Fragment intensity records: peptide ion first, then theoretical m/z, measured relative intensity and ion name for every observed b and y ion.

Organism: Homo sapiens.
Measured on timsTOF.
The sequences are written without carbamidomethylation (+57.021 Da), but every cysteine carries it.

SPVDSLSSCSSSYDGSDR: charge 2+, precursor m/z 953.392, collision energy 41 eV
399.1874 98.1 b4
434.1994 57.7 y4
486.2195 100.0 b5
686.3356 57.7 b7
712.2897 55.8 y6
799.3217 89.4 y7
1133.4164 43.3 y10
1194.4943 44.2 b12
1220.4484 65.4 y11

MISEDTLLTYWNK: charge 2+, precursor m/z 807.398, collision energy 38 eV
245.1318 56.9 b2
261.1557 45.6 y2
332.1638 35.6 b3
447.2350 45.6 y3
461.2065 26.2 b4
576.2334 40.1 b5
610.2984 30.7 y4
677.2811 32.2 b6
711.3461 100.0 y5
790.3651 33.2 b7
824.4301 15.3 y6
903.4492 38.1 b8
937.5142 22.8 y7
1004.4969 29.7 b9
1038.5619 27.2 y8
1153.5887 20.3 y9
1167.5602 12.4 b10
1282.6313 14.4 y10
1353.6395 22.8 b11
1369.6635 37.1 y11
1482.7474 36.1 y12

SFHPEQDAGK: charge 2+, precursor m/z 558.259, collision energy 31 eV
275.1714 8.1 y3
372.1666 38.0 b3
390.1983 4.6 y4
469.2194 7.6 b4
518.2569 9.6 y5
598.2620 7.4 b5
647.2995 10.2 y6
726.3206 4.5 b6
744.3522 100.0 y7
841.3475 6.5 b7
881.4112 11.5 y8
912.3846 4.9 b8
969.4061 10.5 b9

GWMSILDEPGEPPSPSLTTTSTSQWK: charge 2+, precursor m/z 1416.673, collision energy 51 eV
688.3487 51.3 b6
803.3756 74.4 b7
938.4578 100.0 y8
1215.5350 53.9 b11
1336.6743 75.6 y12

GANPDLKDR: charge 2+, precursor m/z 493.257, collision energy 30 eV
243.1088 35.6 b3
290.1459 30.1 y2
340.1616 28.5 b4
418.2408 33.0 y3
531.3250 46.8 y4
646.3519 31.1 y5
743.4046 100.0 y6
811.3945 27.9 b8
857.4476 30.1 y7

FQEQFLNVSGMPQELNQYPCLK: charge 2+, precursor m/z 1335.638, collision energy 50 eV
405.1768 100.0 b3
517.2803 39.3 y4
680.3038 60.7 b5
680.3436 69.2 y5
793.3879 84.6 b6
808.4022 35.9 y6
907.4308 59.0 b7
1006.4993 35.9 b8
1389.6831 46.1 y11

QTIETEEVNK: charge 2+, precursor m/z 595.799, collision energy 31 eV
230.1135 74.7 b2
261.1557 29.3 y2
343.1976 44.8 b3
360.2242 86.8 y3
472.2402 38.5 b4
489.2667 84.5 y4
618.3093 83.3 y5
702.3304 28.7 b6
719.3570 92.5 y6
831.3730 30.5 b7
848.3996 98.3 y7
961.4836 100.0 y8
1044.4844 29.3 b9
1062.5314 27.0 y9

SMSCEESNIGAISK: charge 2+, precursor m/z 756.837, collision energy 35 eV
234.1448 92.4 y2
347.2289 52.7 y3
418.2660 87.8 y4
475.2875 100.0 y5
588.3715 58.8 y6
702.4145 89.3 y7
724.2277 47.3 b6
789.4465 68.7 y8
811.2597 31.3 b7
918.4891 48.1 y9
925.3026 33.6 b8
1038.3867 73.3 b9
1047.5317 86.3 y10
1166.4452 29.8 b11
1207.5624 65.6 y11
1294.5944 72.5 y12

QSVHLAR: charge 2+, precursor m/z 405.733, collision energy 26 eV
246.1561 64.2 y2
359.2401 35.8 y3
452.2252 100.0 b4
496.2990 42.3 y4
565.3093 52.8 b5